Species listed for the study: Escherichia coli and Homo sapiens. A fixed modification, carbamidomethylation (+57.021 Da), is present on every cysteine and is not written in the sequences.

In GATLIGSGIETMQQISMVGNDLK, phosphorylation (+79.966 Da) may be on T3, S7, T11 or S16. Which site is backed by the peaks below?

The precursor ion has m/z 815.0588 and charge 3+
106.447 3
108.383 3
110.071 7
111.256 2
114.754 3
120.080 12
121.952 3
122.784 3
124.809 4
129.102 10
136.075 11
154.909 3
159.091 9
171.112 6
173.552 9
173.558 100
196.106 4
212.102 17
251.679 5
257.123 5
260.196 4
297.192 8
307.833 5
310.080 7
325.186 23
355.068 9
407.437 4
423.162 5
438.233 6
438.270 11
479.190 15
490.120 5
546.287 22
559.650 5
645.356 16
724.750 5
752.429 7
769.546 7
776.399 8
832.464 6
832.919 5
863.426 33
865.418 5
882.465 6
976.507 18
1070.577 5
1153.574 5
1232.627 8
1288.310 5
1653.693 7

Checked against b(3) at 310.080 and b(4) at 423.162: T3 fits, no fit for S7. T3 accounts for b(3) at 310.080 and b(4) at 423.162, which T11 cannot do. Fits T3, not S16: y(8) at 863.426, y(9) at 976.507 and y(11) at 1232.627. T3 bears the modification, and the peptide is GAT(ph)LIGSGIETMQQISMVGNDLK.

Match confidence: 0.95
Interpreted peaks: y(8) = 863.426 | b(4)-H3PO4 = 325.186 | y(5) = 546.287 | y(9) = 976.507 | b(3)-H3PO4 = 212.102 | y(6) = 645.356 | b(5)-H3PO4 = 438.270 | y(1)-H2O = 129.102 | y(11) = 1232.627 | y(7) = 776.399 | b(3) = 310.080 | b(9)-H3PO4 = 752.429 | b(4) = 423.162 | y(2) = 260.196